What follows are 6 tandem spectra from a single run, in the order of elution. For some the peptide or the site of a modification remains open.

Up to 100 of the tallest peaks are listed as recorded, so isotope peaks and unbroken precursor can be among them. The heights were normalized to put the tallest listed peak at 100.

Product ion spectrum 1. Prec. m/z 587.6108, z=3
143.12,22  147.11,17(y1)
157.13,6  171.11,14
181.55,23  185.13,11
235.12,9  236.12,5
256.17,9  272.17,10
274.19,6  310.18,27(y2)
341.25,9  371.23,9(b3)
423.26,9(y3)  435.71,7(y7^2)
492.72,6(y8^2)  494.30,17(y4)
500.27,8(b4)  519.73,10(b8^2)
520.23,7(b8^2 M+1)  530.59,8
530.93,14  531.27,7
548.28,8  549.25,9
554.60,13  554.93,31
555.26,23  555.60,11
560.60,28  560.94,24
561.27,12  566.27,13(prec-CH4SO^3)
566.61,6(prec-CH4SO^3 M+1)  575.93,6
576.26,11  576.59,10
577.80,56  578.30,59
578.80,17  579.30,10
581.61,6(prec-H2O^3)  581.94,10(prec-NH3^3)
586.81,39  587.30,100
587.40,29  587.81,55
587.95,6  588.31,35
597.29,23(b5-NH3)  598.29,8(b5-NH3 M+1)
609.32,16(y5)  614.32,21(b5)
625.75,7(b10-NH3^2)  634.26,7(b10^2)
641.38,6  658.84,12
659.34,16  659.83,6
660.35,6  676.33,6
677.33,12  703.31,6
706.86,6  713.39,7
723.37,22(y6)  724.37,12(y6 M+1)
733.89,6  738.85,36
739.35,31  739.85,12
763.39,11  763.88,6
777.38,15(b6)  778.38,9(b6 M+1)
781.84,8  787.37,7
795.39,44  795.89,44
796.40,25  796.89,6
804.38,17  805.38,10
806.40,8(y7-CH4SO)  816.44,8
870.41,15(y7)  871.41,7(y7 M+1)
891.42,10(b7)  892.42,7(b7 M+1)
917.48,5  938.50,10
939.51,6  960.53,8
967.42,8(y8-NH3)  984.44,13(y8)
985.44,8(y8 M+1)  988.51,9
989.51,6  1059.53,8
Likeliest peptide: KLEENYNM[Oxidation]NDALYK (confidence 99%)
Mods: oxidation on M8; Backbone bonds with an ion: 11 of 13; Observed mass: 1759.811 Da

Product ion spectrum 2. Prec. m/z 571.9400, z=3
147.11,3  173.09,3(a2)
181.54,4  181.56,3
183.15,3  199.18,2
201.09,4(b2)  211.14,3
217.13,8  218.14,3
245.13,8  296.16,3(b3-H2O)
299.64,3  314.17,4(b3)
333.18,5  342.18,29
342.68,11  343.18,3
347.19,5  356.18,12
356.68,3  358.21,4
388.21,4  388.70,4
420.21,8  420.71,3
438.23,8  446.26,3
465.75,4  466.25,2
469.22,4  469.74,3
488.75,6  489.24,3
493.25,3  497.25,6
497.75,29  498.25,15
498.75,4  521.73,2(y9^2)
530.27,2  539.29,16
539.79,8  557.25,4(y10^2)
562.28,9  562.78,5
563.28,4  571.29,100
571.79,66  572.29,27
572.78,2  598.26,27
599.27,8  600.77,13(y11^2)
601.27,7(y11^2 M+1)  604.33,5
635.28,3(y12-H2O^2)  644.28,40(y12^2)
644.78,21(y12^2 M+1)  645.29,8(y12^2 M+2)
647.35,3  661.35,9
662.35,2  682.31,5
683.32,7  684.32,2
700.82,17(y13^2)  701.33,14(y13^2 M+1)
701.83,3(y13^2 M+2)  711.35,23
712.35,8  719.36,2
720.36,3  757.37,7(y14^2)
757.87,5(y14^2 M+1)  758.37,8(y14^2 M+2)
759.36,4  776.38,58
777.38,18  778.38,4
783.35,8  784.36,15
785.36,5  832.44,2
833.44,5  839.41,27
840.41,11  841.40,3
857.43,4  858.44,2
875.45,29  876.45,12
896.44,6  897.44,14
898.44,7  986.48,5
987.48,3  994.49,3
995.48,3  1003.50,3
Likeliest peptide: EALLSSAVDH[Carbamidomethyl]GSDEAR (confidence 35%); alternatively EALLSSAVDHGSDE[Carbamidomethyl]AR (confidence 20%); alternatively EALLSSAVDHGSD[Carbamidomethyl]EAR (confidence 15%)
Too few site-determining ions to place the modification firmly.
Observed mass: 1712.798 Da

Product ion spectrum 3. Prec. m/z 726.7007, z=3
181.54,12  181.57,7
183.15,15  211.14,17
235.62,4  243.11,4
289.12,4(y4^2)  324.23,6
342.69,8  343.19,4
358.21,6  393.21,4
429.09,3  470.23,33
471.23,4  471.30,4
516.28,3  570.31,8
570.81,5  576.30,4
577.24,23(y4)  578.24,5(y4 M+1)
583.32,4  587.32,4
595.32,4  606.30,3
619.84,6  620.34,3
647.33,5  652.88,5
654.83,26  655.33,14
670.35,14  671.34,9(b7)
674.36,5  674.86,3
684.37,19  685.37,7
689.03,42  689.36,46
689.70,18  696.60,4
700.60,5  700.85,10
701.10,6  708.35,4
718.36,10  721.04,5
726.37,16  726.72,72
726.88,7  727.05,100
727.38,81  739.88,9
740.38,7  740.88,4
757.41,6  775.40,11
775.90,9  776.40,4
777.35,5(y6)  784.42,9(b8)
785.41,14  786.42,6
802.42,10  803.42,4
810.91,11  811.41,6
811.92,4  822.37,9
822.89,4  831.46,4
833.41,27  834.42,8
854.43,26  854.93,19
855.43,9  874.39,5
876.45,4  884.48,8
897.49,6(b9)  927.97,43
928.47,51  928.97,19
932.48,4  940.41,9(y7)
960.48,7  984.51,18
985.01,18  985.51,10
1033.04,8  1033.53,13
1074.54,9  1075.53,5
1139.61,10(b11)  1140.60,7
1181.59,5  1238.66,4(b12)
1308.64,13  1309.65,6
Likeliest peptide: VAEGSVQIINQVYSIP[Oxidation]EC[Carbamidomethyl]R (confidence 40%)
Observed mass: 2177.080 Da

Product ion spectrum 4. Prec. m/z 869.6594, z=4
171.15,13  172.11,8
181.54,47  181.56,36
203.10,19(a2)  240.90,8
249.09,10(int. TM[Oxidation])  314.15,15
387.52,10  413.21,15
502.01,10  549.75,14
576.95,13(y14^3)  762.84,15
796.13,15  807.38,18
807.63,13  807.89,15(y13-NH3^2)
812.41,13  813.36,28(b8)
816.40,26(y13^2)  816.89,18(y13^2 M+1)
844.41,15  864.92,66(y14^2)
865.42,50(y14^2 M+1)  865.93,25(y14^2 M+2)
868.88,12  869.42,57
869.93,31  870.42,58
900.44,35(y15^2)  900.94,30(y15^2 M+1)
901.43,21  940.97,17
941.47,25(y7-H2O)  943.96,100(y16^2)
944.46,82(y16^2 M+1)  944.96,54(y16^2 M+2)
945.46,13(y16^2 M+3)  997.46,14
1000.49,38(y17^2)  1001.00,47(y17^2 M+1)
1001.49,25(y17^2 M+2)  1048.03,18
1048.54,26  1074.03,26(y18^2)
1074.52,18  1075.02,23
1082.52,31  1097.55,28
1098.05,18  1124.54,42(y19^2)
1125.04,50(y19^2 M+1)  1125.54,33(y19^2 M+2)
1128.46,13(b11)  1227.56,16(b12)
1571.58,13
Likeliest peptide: TEPVAEEGEDAVTM[Oxidation]LSAPEALTEEEQEELRR at M+1 (confidence 90%)
Mods: oxidation on M14; Backbone bonds with an ion: 9 of 30; Source protein: Tumor protein D52 (Tpd52, Q62393); Position in protein: 50-80; Organism: Mus musculus; Observed mass: 3474.608 Da (M+1 peak)

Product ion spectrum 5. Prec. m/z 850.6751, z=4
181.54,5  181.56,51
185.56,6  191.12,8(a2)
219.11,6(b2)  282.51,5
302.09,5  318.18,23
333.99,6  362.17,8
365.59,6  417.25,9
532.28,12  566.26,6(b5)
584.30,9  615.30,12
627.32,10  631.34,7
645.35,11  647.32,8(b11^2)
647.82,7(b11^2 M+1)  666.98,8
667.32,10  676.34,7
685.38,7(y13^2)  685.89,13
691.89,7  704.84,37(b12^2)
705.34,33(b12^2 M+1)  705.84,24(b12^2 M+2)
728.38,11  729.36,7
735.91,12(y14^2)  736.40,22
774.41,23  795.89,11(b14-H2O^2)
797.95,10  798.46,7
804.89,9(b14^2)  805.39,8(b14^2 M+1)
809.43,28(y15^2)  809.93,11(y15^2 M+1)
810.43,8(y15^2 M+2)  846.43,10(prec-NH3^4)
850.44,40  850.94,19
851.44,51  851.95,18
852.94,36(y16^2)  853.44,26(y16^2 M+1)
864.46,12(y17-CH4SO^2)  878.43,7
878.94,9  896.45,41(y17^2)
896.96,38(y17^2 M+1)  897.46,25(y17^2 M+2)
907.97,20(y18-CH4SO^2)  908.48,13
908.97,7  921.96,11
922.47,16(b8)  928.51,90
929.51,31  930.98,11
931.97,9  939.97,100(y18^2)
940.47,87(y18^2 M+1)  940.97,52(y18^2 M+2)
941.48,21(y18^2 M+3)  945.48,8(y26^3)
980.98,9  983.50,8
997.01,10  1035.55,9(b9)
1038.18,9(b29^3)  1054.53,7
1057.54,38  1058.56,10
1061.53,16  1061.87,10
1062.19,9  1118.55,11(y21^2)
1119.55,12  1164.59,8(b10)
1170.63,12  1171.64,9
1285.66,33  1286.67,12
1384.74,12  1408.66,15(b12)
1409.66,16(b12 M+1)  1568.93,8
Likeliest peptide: AFAM[Dioxidation]IIDKLEEDISSSM[Oxidation]TNSTAASRPPVTLR (confidence 40%)
Observed mass: 3398.671 Da

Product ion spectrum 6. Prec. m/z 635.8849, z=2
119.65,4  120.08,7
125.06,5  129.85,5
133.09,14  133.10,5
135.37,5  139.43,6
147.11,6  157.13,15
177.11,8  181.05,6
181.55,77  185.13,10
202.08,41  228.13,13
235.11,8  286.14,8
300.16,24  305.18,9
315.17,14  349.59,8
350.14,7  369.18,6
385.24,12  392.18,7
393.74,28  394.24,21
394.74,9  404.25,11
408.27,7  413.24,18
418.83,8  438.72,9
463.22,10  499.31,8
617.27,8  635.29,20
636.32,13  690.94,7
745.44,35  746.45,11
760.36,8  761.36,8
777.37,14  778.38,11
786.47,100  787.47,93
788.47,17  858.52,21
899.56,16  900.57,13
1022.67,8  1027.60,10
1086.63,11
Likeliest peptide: no confident match
Observed mass: 1269.755 Da

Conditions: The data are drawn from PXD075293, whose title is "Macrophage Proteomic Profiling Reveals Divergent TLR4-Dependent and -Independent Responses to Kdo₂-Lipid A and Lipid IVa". This sample is of Mus musculus origin. Recorded for this sample: strain: immortalized bone-marrow-derived macrophages (iBMDM); material: cells; genotype: wild type; treatment: Pam3CSK4 priming then transfected Kdo2-lipid A (double stimulation); time: 6 h priming then 24 h transfection. The peptides result from digestion with trypsin. Which instrument and fragmentation? LTQ Orbitrap Elite and HCD.